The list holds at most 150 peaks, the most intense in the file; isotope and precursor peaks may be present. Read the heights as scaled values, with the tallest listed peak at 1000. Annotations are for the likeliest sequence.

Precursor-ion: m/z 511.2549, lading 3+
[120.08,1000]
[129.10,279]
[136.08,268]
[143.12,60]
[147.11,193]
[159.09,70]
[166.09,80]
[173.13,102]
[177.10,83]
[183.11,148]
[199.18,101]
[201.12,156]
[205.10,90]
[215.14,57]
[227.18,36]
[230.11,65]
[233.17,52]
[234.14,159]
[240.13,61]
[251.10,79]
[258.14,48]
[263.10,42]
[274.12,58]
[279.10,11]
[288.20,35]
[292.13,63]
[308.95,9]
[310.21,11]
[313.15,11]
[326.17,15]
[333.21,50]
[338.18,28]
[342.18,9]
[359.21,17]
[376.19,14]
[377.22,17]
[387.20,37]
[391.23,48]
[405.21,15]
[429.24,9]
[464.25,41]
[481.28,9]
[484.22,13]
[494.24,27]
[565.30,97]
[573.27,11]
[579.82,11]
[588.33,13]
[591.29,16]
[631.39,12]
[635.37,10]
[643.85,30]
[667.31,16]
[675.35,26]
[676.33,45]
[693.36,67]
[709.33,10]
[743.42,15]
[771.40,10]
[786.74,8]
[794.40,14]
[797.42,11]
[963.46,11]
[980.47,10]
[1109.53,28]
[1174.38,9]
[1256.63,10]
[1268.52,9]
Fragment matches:
ion	m/z
y1 +K	147.11
y2 +S	234.14
y3 +V	333.21
y4 +M	464.25
y5 +T	565.30
y6 +Q	693.36
y7 +T	794.40
y9 +DA	980.47
b2 +FG	205.10
b3 +S	292.13
b4 +L	405.21
b6 +FD	667.31
y1-H2O	129.10
y6-H2O	675.35
y6-NH3	676.33
y6-H2O(2+)	338.18
y10-H2O	1109.53
b3-H2O	274.12
b4-H2O	387.20
a2	177.10
a4	377.22
internal SL-CO	173.13
internal SL-H2O	183.11
internal SL	201.12
internal TQ	230.11
internal GSL-H2O	240.13
internal GSL	258.14
internal FD	263.10
internal LFD	376.19
imm F	120.08
Top candidate: FGSLFDATQTMVSK
ID confidence: very strong
Formula: C68H106N16O22S
Precursor error: +2.6 ppm
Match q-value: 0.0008
Order taken from the database: F1-G2

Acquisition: Protein digestion was performed with trypsin. The mass spectrometer was Q Exactive HF.